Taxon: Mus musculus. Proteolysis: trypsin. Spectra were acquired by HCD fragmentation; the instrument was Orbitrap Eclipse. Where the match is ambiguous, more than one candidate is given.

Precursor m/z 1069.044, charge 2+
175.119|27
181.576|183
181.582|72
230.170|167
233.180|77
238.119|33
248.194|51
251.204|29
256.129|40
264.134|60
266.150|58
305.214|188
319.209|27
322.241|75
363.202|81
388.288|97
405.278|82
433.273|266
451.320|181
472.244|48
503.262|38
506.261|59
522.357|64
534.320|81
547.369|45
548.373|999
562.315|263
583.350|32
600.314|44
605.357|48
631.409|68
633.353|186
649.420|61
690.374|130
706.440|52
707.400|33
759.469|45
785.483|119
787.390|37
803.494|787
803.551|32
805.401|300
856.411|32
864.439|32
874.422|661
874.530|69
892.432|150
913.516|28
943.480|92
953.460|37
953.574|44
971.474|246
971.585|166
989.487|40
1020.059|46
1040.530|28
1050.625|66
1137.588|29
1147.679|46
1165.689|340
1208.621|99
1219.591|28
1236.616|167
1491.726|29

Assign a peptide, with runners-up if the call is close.
[TMTpro]-QEAGDS[Phospho]PPPAPGTPK[TMTpro]
Probability correct: 99%

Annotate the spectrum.
PGT-H2O internal = 238.12; PGT internal = 256.13; PPA internal = 266.15; cleaved tag = 305.21; PPPA internal = 363.20; a1 = 405.28; b1 = 433.27; y1 = 451.32; a2 = 534.32; y2 = 548.37; b2 = 562.32; y9(2+) = 583.35; a3 = 605.36; y3-H2O = 631.41; b3 = 633.35; y3 = 649.42; b4 = 690.37; y4 = 706.44; y5-H2O = 785.48; b5-H2O = 787.39; y5 = 803.49; b5 = 805.40; b6-H3PO4 = 874.42; y6 = 874.53; y7-H2O = 953.57; b7-H3PO4 = 971.47; y7 = 971.59; precursor-H3PO4(2+) = 1020.06; y8-H2O = 1050.63; y9-H2O = 1147.68; y9 = 1165.69; b10-H3PO4 = 1236.62; b13-H3PO4 = 1491.73

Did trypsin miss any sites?
Missed sites: 0.

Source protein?
Transcription initiation factor TFIID subunit 6 (Taf6, Q62311), residues 648 to 662.

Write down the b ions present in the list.
b1, b2, b3, b4 and b5.